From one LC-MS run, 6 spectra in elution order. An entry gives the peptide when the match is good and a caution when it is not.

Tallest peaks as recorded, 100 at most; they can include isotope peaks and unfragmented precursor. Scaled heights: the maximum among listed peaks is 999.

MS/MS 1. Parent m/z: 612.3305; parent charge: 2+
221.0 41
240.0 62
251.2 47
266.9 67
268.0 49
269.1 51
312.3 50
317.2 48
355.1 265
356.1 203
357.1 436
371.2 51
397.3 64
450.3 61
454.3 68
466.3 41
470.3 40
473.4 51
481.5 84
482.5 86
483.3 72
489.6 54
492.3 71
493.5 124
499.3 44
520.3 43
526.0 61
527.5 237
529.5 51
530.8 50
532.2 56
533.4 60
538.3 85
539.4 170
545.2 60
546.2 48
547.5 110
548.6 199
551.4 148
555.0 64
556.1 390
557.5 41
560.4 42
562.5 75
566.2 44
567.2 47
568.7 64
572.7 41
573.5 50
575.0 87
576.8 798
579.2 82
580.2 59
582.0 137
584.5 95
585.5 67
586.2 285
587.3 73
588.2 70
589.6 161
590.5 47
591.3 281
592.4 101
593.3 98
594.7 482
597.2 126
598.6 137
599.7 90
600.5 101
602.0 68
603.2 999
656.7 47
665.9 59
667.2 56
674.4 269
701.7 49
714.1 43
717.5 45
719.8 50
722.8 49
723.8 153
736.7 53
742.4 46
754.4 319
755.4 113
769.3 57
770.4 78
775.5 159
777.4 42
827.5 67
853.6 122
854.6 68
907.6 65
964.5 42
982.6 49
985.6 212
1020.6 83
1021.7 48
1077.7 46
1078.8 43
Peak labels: none made
Putative peptide: no confident match
Observed mass: 1222.646 Da

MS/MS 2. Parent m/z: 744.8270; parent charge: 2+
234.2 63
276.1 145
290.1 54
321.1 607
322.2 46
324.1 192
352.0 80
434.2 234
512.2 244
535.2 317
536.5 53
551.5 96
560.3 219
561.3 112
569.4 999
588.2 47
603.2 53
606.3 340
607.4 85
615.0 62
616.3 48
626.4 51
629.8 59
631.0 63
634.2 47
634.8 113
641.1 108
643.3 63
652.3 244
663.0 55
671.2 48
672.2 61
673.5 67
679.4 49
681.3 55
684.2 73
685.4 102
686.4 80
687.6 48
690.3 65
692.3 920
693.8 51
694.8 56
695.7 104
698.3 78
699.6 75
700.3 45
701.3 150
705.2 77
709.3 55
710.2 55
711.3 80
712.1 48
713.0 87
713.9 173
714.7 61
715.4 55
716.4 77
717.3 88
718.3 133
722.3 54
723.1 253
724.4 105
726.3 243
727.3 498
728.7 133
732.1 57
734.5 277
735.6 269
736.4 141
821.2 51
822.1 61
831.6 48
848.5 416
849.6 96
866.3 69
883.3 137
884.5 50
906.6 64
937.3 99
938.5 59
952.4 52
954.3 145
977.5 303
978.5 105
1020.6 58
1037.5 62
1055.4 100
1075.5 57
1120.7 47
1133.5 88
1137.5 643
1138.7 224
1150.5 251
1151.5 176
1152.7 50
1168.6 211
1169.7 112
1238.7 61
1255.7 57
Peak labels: 234.2 y2 +SK, 321.1 y3 +S, 434.2 y4 +I, 535.2 y5 +T, 606.3 y6 +A, 734.5 y7 +Q, 848.5 y8 +N, 977.5 y9 +E, 1137.5 y10 +C[Carbamidomethyl], 569.4 y10^2+, 634.8 y11^2+ +M, 352.0 b2 +[Carbamidomethyl]-YM, 512.2 b3 +C[Carbamidomethyl], 641.1 b4 +E, 883.3 b6 +NQ, 954.3 b7 +A, 1055.4 b8 +T, 1168.6 b9 +I, 588.2 y6-H2O, 716.4 y7-H2O, 866.3 b6-NH3, 937.3 b7-NH3, 1150.5 b9-H2O, 324.1 a2, 727.3 a5, 607.4 y6 isotope, 849.6 y8 isotope, 938.5 b7-NH3 isotope, 978.5 y9 isotope, 1138.7 y10 isotope, 1151.5 b9-H2O isotope, 1169.7 b9 isotope
Putative peptide: [Carbamidomethyl]-YMC[Carbamidomethyl]ENQATISSK
How sure: 0.55
Alternative assignments: YM[Carbamidomethyl]C[Carbamidomethyl]ENQATISSK, 0.15
Observed mass: 1487.639 Da

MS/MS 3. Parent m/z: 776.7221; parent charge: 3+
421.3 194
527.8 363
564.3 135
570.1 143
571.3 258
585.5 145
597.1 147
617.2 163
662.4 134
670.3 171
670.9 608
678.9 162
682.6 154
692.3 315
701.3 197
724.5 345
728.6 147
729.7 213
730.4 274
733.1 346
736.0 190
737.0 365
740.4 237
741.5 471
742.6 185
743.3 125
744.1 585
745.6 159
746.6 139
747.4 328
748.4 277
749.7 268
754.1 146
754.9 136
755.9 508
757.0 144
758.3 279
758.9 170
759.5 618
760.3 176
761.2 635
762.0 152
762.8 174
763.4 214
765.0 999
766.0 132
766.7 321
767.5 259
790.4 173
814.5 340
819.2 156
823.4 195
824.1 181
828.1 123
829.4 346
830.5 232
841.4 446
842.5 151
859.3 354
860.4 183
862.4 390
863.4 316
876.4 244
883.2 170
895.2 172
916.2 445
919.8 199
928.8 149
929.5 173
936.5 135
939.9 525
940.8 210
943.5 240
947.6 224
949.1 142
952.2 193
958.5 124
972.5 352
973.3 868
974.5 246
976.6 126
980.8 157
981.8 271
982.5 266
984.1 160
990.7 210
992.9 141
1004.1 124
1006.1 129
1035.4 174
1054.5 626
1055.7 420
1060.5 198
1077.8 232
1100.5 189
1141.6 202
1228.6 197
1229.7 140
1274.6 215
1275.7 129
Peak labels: 564.3 y4, 692.3 y5 +Q, 829.4 y6 +H, 1054.5 y8 +PQ, 527.8 y8^2+, 1141.6 y9 +S, 571.3 y9^2+, 1228.6 y10 +S, 678.9 y11^2+ +Q, 814.5 y14^2+ +ASL, 701.3 b5, 859.3 b7 +AS, 972.5 b8 +L, 1100.5 b9 +Q, 1274.6 b11 +SS, 819.2 b14^2+ +PQH, 883.2 b15^2+ +Q, 947.6 b16^2+ +E, 1004.1 b17^2+ +L, 1077.8 b18^2+ +F, 841.4 b7-H2O, 830.5 y6 isotope, 842.5 b7-H2O isotope, 860.4 b7 isotope, 1055.7 y8 isotope, 1229.7 y10 isotope, 1275.7 b11 isotope
Putative peptide: [Carbamidomethyl]-IRENMASLQSSPQHQELFR
How sure: 0.50
Alternative assignments: IRE[Carbamidomethyl]NMASLQSSPQHQELFR, 0.10; IRENM[Carbamidomethyl]ASLQSSPQHQELFR, 0.10
Observed mass: 2327.144 Da

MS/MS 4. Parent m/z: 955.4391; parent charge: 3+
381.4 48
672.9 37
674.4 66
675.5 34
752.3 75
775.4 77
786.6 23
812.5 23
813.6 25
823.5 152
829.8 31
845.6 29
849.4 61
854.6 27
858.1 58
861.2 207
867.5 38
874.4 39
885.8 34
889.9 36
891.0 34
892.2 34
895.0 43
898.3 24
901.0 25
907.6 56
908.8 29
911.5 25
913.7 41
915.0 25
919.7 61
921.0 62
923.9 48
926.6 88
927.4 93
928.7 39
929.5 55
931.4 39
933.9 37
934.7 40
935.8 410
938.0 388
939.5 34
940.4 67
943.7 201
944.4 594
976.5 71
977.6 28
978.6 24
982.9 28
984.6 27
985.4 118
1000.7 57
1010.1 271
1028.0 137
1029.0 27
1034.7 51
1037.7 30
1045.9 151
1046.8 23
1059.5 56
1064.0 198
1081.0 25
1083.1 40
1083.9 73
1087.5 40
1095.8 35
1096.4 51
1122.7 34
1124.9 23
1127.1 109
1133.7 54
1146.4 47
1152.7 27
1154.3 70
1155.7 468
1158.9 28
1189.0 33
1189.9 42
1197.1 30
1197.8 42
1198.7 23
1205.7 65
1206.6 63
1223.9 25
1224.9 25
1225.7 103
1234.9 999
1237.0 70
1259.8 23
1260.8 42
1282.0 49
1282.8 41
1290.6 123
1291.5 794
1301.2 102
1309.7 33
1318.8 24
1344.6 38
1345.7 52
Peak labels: none made
Putative peptide: unidentified
Observed mass: 2863.295 Da

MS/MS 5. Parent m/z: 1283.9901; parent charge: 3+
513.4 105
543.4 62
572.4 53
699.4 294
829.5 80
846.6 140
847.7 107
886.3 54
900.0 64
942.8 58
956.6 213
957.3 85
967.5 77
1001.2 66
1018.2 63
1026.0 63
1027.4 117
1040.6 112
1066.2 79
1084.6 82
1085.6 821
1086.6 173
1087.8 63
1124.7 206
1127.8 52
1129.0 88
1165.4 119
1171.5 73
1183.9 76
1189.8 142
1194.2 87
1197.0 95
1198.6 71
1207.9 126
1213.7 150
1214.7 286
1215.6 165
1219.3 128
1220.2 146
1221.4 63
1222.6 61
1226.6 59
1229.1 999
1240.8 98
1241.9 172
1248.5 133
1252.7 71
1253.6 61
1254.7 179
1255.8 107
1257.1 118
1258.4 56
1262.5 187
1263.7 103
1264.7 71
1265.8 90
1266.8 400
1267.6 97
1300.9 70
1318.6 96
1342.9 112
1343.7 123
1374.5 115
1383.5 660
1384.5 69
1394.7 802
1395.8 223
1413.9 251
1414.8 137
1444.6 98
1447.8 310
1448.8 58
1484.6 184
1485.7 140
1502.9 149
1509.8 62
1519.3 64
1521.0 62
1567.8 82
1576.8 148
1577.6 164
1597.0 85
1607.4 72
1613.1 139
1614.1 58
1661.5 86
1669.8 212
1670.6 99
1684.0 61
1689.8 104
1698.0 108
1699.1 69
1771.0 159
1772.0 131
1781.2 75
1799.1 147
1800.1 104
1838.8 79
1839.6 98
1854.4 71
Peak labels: 513.4 y5, 699.4 y6 +W, 846.6 y7 +F, 1085.6 y10 +PAA, 1214.7 y11 +E, 1342.9 y12 +Q, 1413.9 y13 +A, 1684.0 y16 +AQA, 1771.0 y17 +S, 942.8 y18^2+ +L, 1229.1 y24^2+, 1447.8 y29^2+, 1577.6 y31^2+ +C[Carbamidomethyl]V, 1839.6 y36^2+, 543.4 b5, 956.6 b9, 1124.7 b11 +PA, 1266.8 b13 +AA, 1394.7 b14 +Q, 900.0 b18^2+, 1040.6 b21^2+ +PAL, 1183.9 b24^2+ +SAQ, 1219.3 b25^2+ +A, 1254.7 b26^2+ +A, 1383.5 b28^2+ +QE, 1502.9 b31^2+ +PAA, 1698.0 b34^2+ +FWG, 1838.8 b37^2+ +PLA, 1597.0 y32-H2O^2+, 1086.6 y10 isotope, 1215.6 y11 isotope, 1267.6 b13 isotope, 1414.8 y13 isotope, 1772.0 y17 isotope
Putative peptide: TATRLPGC[Carbamidomethyl]VPAAAQPGSYPALSAQAAQEPAAFWGPLAR
How sure: 0.99
Alternative assignments: -
Observed mass: 3848.948 Da
Cleavage: one end was not made by the enzyme

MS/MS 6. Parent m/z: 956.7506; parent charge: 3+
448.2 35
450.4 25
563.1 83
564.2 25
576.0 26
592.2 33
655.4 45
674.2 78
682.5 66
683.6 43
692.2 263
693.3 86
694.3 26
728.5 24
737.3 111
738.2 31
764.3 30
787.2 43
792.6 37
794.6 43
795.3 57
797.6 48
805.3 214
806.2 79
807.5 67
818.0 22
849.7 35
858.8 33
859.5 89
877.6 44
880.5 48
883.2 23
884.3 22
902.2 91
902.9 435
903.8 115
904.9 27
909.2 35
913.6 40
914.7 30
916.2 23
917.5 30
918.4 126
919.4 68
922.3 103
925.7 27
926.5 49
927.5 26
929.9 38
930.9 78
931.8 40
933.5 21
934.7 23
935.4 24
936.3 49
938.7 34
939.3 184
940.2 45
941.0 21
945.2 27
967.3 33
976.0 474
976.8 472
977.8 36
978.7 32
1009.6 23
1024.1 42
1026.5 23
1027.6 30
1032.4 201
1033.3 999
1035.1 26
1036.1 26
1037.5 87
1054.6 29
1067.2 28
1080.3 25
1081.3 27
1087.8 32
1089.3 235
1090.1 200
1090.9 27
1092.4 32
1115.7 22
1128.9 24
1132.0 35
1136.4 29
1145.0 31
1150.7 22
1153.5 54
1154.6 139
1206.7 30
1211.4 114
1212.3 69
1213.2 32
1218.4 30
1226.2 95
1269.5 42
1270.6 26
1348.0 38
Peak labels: 682.5 y5, 797.6 y6 +D, 926.5 y7 +E, 737.3 y11^2+, 902.9 y14^2+ +SED, 976.0 y15^2+ +F, 1032.4 y16^2+ +I, 1089.3 y17^2+ +I, 1211.4 y19^2+ +DE, 448.2 b4, 563.1 b5 +D, 692.2 b6 +E, 805.3 b7 +I, 918.4 b8 +I, 922.3 b15^2+, 1037.5 a9, 564.2 b5 isotope, 693.3 b6 isotope, 806.2 b7 isotope, 919.4 b8 isotope, 927.5 y7 isotope
Putative peptide: C[Pyro-carbamidomethyl]SGC[Carbamidomethyl]DEIIFSEDYQRVEDLAWHR
How sure: 0.70
Alternative assignments: -
Observed mass: 2867.230 Da

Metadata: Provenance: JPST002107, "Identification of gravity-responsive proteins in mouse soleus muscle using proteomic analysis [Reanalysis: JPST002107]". Species sampled: Mus musculus. Soleus muscle proteins, apparently split into soluble and insoluble fractions, tryptic digestion, LC-MS/MS data-dependent acquisition on LTQ Orbitrap Elite; Mascot search against UniProt, 1% FDR; label-free quantification in Progenesis. Sample conditions: strain: C57BL/6J; material: soleus muscle; treatment: hypergravity. The protease used was trypsin. Run on LTQ Orbitrap Elite. Expect fragment mass errors of up to 0.5 m/z.